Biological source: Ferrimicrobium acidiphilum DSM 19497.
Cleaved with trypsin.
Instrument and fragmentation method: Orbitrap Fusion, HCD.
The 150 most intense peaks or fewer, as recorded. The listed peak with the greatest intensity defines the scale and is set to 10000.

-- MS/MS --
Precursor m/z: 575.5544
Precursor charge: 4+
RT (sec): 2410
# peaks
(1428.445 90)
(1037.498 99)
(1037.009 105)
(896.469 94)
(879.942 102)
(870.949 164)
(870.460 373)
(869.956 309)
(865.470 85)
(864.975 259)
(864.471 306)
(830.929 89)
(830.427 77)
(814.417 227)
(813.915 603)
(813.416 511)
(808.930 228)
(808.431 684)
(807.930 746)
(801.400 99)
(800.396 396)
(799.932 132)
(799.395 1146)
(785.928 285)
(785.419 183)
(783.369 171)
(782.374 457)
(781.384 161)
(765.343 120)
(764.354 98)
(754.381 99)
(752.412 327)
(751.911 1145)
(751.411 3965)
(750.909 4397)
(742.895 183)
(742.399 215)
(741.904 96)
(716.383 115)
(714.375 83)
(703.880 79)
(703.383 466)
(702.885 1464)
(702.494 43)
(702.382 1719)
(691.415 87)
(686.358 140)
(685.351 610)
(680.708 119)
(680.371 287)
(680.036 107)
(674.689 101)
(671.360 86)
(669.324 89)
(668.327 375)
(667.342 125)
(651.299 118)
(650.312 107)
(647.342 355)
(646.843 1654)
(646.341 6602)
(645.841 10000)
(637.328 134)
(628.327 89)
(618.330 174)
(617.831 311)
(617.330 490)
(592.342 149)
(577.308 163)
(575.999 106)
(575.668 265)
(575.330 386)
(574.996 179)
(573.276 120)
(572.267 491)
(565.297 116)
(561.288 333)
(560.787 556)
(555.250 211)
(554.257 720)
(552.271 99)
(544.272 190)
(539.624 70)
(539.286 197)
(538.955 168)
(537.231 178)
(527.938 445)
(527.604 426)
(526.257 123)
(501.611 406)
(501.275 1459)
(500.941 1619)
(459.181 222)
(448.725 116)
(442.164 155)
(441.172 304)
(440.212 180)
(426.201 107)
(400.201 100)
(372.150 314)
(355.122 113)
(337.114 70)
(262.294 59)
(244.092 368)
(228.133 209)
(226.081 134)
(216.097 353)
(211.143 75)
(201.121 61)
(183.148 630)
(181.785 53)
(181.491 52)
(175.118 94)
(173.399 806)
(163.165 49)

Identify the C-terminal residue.
Arginine, i.e. R.

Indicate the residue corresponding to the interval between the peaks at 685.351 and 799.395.
Delta = 114.044; match: asparagine (N) (residue mass 114.043).

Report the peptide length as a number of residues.
20 residues.

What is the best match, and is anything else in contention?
{"NEQSLLNPIGINC[Carbamidomethyl]IRPFGTR": "99%"}

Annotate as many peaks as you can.
  175.118 y1
  183.148 PI-CO internal
  201.121 SL internal
  211.143 PI internal
  216.097 a2
  226.081 b2-H2O
  228.133 LN internal
  244.092 b2
  355.122 b3-NH3
  372.150 b3
  441.172 b4-H2O
  459.181 b4
  500.941 y13³⁺
  501.275 y13³⁺+i
  501.611 y13³⁺+2i
  538.955 y14³⁺
  539.286 y14³⁺+i
  539.624 y14³⁺+2i
  544.272 a5
  552.271 y9-NH3²⁺
  554.257 b5-H2O
  560.787 y9²⁺
  561.288 y9²⁺+i
  572.267 b5
  573.276 b5+i
  577.308 y5
  617.330 y10²⁺
  617.831 y10²⁺+i
  618.330 y10²⁺+2i
  637.328 y11-NH3²⁺
  645.841 y11²⁺
  646.341 y11²⁺+i
  646.843 y11²⁺+2i
  647.342 y11²⁺+3i
  667.342 b6-H2O
  668.327 b6-NH3
  669.324 b6-NH3+i
  685.351 b6
  686.358 b6+i
  702.382 y12²⁺
  702.885 y12²⁺+i
  703.383 y12²⁺+2i
  703.880 y12²⁺+3i
  716.383 y6-NH3
  741.904 y13-H2O²⁺
  742.399 y13-NH3²⁺
  742.895 y13-NH3²⁺+i
  750.909 y13²⁺
  751.411 y13²⁺+i
  751.911 y13²⁺+2i
  752.412 y13²⁺+3i
  781.384 b7-H2O
  782.374 b7-NH3
  799.395 b7
  800.396 b7+i
  801.400 b7+2i
  807.930 y14²⁺
  808.431 y14²⁺+i
  808.930 y14²⁺+2i
  864.471 y15²⁺
  864.975 y15²⁺+i
  865.470 y15²⁺+2i

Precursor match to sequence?
The calculated value is m/z 575.5548, and the resulting error is -0.8 ppm.

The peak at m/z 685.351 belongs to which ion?
The peak at m/z 685.351 is assigned to b6, which represents the first 6 residues (NEQSLL), charge 1+.

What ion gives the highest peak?
Peak m/z 645.841 -> y11²⁺: the last 11 residues (GINCIRPFGTR), charge 2+.

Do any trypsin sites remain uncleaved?
No missed sites.